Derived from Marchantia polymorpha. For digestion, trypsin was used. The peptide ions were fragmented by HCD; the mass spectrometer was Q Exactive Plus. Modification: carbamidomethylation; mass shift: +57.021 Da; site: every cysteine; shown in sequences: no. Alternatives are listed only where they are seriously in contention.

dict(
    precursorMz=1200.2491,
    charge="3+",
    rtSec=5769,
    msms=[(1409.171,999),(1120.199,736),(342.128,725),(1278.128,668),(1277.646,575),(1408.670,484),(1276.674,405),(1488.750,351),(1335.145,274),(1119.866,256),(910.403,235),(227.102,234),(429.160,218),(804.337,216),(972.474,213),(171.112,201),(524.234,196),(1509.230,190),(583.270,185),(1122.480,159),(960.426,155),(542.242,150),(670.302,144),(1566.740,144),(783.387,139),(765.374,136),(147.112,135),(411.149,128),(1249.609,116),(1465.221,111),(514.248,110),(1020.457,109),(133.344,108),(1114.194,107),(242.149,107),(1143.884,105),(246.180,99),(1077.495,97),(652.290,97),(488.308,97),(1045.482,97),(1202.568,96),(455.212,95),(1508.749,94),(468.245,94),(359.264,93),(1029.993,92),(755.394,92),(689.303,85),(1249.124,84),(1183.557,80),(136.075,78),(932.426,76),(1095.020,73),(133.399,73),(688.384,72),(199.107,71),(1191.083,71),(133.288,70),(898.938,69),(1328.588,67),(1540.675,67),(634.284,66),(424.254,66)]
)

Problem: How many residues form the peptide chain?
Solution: It contains 34 residues.

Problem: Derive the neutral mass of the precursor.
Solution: 3597.725 Da, where the mass equals 3 times (m/z − 1.00728).

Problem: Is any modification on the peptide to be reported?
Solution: Yes, it has deamidation on N10.

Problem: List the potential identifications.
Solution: LGAPEDSIFN[Deamidated]GVPLEDFGGGHPDPNLTYAEELVK (0.90)

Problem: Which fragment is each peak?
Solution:
m/z 147.112: y1
m/z 246.180: y2
m/z 359.264: y3
m/z 488.308: y4
m/z 688.384: y6
m/z 1276.674: y11
m/z 1488.750: y13
m/z 898.938: y17^2+
m/z 972.474: y18^2+
m/z 1029.993: y19^2+
m/z 1249.124: y23^2+
m/z 1335.145: y25^2+
m/z 1408.670: y26^2+
m/z 1465.221: y27^2+
m/z 1119.866: y31^3+
m/z 171.112: b2
m/z 242.149: b3
m/z 468.245: b5
m/z 583.270: b6
m/z 670.302: b7
m/z 783.387: b8
m/z 1045.482: b10
m/z 652.290: b7-H2O
m/z 765.374: b8-H2O
m/z 1183.557: b12-H2O
m/z 755.394: a8
m/z 342.128: internal PED
m/z 429.160: internal PEDS
m/z 455.212: internal PLED
m/z 542.242: internal PEDSI
m/z 136.075: immonium Y
m/z 1120.199: y31^3+ iso1
m/z 1409.171: y26^2+ iso1